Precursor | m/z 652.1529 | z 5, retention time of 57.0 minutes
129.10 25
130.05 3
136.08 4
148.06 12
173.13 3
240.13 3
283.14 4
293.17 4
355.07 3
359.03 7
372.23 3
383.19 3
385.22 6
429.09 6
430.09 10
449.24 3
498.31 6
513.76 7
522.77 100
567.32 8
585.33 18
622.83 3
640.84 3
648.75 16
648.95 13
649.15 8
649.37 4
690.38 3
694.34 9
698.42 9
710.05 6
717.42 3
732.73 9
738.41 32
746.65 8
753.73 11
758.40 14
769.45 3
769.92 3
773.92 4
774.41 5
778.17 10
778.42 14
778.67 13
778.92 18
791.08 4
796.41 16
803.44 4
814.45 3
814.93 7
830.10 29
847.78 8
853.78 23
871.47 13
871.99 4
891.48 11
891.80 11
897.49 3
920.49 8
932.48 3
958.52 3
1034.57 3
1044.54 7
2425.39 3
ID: KQQISLATQMVRMILKIDDIRKPGESEE (99%)
Calculated monoisotopic mass: 3255.7319 Da
Matched intensity: 65%
Cleavages seen: 14 of 27
Protein match: T-complex protein 1 subunit epsilon (CCT5, P48643)
Residues: 514-541
Protein's organism: Homo sapiens
Measured neutral mass: 3255.728 Da
Order not fixed by the main ion series: K1-Q3, V11-M13, I17-D19, I20-E27
Peak identities: 148.06 (y1 +E), 1044.54 (y9), 522.77 (y9^2), 694.34 (y12^2 +IDD), 758.40 (y13^2 +K), 814.93 (y14^2 +L), 871.47 (y15^2 +I), 710.05 (y18^3 +VRM), 753.73 (y19^3 +M), 796.41 (y20^3 +Q), 830.10 (y21^3 +T), 853.78 (y22^3 +A), 891.48 (y23^3 +L), 920.49 (y24^3 +S), 385.22 (b3 +KQQ), 498.31 (b4 +I), 585.33 (b5 +S), 293.17 (b5^2), 698.42 (b6 +L), 769.45 (b7 +A), 738.41 (b19^3), 130.05 (y1-18), 513.76 (y9-18^2), 240.13 (b2-17), 567.32 (b5-18), 648.75 (precursor-17^5), 648.95 (precursor-17^5 13C), 649.15 (precursor-17^5 13C2)

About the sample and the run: The sample was prepared from Homo sapiens. Fragmentation was carried out by HCD.